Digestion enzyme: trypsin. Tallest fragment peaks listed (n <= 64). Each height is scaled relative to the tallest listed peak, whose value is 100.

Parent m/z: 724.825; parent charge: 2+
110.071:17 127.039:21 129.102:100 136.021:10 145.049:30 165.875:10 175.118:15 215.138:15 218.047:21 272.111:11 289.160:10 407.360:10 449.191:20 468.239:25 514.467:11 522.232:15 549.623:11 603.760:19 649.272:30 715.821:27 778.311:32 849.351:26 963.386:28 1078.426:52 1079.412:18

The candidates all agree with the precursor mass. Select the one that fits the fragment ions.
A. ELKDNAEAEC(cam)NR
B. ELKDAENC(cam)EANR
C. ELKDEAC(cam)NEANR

Option A, ELKDNAEAEC(cam)NR.

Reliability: near certain
Fragment annotation:
y1: 175.118
a2: 215.138
y2: 289.160
y3: 449.191
b4-H2O: 468.239
y10^2+: 603.760
y5: 649.272
p-H2O^2+: 715.821
y6: 778.311
y7: 849.351
y8: 963.386
y9: 1078.426